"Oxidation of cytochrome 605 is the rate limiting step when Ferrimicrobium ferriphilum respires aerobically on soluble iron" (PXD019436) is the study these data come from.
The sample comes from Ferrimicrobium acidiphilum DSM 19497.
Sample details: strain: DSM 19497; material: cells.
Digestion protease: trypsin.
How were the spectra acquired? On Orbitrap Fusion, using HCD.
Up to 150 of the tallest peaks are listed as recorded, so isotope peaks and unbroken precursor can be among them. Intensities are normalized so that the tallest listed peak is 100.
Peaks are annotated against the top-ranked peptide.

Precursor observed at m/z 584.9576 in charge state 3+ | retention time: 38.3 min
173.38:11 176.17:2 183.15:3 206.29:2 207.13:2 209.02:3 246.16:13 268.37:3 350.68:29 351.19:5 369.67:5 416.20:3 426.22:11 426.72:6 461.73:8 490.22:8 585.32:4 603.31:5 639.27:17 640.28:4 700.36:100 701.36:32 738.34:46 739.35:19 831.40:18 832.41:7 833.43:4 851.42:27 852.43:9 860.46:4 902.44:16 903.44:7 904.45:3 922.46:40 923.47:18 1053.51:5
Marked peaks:
- 246.16: y(2)
- 490.22: y(4)
- 603.31: y(5)
- 700.36: y(6)
- 350.68: y(6)++
- 831.40: y(7)
- 416.20: y(7)++
- 902.44: y(8)
- 639.27: b(6)
- 738.34: b(7)
- 369.67: b(7)++
- 851.42: b(8)
- 426.22: b(8)++
- 922.46: b(9)
- 461.73: b(9)++
- 1053.51: b(10)
- 351.19: y(6)++ isotope
- 426.72: b(8)++ isotope
- 640.28: b(6) isotope
- 701.36: y(6) isotope
- 739.35: b(7) isotope
- 832.41: y(7) isotope
- 852.43: b(8) isotope
- 903.44: y(8) isotope
- 904.45: y(8) 2nd isotope
- 923.47: b(9) isotope
Peptide matches:
1. DHSIADVLAMPIEDAR	very strong
Modifications: none
Calculated monoisotopic mass: 1751.8512 Da
Mass error: -0.2 ppm
Matched intensity: 92%
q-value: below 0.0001
From protein: UvrABC system protein A (uvrA, A0A0D8FX64)
Location: 785-800
Neutral mass: 1751.851 Da